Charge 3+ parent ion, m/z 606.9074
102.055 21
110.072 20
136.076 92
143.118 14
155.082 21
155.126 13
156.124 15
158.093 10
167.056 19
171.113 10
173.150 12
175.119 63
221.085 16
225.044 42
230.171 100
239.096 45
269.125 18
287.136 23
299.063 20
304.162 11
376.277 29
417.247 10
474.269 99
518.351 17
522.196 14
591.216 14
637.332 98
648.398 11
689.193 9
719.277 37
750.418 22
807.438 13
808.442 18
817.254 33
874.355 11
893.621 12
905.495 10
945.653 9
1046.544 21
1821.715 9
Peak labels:
175.119 y1
304.162 y2
417.247 y3
474.269 y4
637.332 y5
750.418 y6
807.438 y7
158.093 y1-NH3
287.136 y2-NH3
522.196 b5-H3PO4
689.193 b6-H3PO4
817.254 b7-H3PO4
102.055 a1
143.118 internal GL-CO
155.082 internal PG
171.113 internal GL
110.072 immonium H
136.076 immonium Y
Possible peptides:
#1 [Acetyl]-SES[Phospho]GHS[Phospho]QPGLYGIER 60%
#2 [Acetyl]-S[Phospho]ESGHS[Phospho]QPGLYGIER 35%
Source protein: Nonsense-mediated mRNA decay factor SMG9 (SMG9, Q9H0W8) | Protein positions: 2-16 | Species: Homo sapiens | Precursor neutral mass: 1817.700 Da

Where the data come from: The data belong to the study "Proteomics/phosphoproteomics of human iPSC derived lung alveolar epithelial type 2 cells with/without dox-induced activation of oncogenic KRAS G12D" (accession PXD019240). The sample was sourced from Homo sapiens. Sample conditions: strain: iPSC line with NKX2-1 GFP and SFTPC tdTomato reporters; material: iPSC-derived alveolar epithelial type 2 cells; genotype: doxycycline-inducible KRAS G12D in AAVS1; extract: phosphopeptide enrichment; tmt mix: doxycycline vs vehicle. The digestion used trypsin. The instrument was Q Exactive HF-X. Processing: isotope clusters collapsed and converted to charge 1; other peaks left as measured.